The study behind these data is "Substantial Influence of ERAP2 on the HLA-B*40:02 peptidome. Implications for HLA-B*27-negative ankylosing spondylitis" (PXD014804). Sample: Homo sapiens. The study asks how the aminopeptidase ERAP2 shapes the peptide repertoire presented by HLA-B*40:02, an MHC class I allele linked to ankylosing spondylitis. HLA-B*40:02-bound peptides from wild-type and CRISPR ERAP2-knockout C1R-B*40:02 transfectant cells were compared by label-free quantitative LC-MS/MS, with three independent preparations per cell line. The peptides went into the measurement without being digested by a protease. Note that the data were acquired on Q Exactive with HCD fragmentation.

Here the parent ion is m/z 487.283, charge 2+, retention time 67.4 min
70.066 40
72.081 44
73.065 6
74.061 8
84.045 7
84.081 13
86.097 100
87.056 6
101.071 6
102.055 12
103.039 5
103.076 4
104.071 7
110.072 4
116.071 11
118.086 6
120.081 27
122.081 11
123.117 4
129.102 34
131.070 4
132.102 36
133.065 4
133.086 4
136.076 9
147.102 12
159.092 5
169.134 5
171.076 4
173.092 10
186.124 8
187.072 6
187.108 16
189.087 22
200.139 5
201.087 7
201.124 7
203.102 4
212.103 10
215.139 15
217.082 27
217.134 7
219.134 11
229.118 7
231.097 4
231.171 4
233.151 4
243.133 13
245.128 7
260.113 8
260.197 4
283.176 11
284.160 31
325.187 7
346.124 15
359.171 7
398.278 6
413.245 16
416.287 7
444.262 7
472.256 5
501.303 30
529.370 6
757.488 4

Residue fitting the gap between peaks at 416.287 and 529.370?
The spacing of 113.083 matches leucine or isoleucine (L/I), whose residue mass is 113.084.

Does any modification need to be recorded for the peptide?
Modifications to report: none.

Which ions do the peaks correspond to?
132.10 = y1 +L; 231.17 = y2 +V; 416.29 = y4 +GK; 529.37 = y5 +L; 757.49 = y7 +EV; 217.08 = b2 +SE; 346.12 = b3 +E; 398.28 = y4-H2O; 189.09 = a2; 72.08 = imm V; 84.05 = imm E-H2O; 84.08 = imm K-NH3; 86.10 = imm L/I; 102.06 = imm E

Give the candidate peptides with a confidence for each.
SEEVLGKVL (confidence 0.99)

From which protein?
Disks large-associated protein 4 (DLGAP4, Q9Y2H0), residues 835 to 843.

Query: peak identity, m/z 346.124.
m/z 346.124, ion b3, the first 3 residues (SEE), charge 1+.

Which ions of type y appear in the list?
y1, y2, y4, y5 and y7.